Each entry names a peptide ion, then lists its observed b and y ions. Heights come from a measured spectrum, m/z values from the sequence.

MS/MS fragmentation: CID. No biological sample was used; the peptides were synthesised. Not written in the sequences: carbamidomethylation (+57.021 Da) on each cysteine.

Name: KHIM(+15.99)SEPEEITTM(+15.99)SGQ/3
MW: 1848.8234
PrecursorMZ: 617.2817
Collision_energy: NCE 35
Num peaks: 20
291.13 1 y3
371.68 11 b6²⁺
420.21 2 b7²⁺
438.17 2 y4
484.73 4 b8²⁺
526.28 3 b4
539.21 4 y5
549.25 21 b9²⁺
605.79 100 b10²⁺
640.26 5 y6
656.32 10 b11²⁺
706.84 3 b12²⁺
742.36 5 b6
753.34 4 y7
780.36 33 b13²⁺
823.87 23 b14²⁺
839.41 1 b7
852.38 34 b15²⁺
861.37 5 y15²⁺
1108.48 2 y10

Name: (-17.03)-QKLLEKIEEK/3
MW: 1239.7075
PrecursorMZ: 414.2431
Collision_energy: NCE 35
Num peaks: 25
120.57 7 b2²⁺
147.11 8 y1
233.65 73 b4²⁺
240.13 36 b2
259.64 15 y4²⁺
276.16 34 y2
323.69 16 y5²⁺
353.22 26 b3
362.22 1 b6²⁺
388.21 13 y6²⁺
405.20 100 y3
418.77 2 b7²⁺
444.76 28 y7²⁺
466.30 22 b4
483.29 31 b8²⁺
501.30 76 y8²⁺
518.28 36 y4
547.81 19 b9²⁺
595.34 16 b5
646.38 10 y5
723.44 12 b6
775.42 8 y6
836.52 4 b7
888.50 1 y7
965.57 2 b8

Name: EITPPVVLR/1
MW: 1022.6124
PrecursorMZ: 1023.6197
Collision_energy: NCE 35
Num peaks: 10
387.27 4 y3
486.34 2 y4
538.29 1 b5
583.39 4 y5
637.36 5 b6
680.45 79 y6
736.42 18 b7
781.49 10 y7
849.51 8 b8
894.58 100 y8

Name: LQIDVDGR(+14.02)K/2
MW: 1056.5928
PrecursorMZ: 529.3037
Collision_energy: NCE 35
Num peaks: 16
242.15 53 b2
294.68 2 y5²⁺
352.19 2 y6²⁺
355.23 8 b3
374.25 26 y3
408.73 29 y7²⁺
456.25 4 b8²⁺
470.26 11 b4
472.76 16 y8²⁺
489.28 19 y4
569.33 3 b5
588.35 24 y5
684.36 9 b6
703.37 46 y6
816.46 100 y7
911.49 5 b8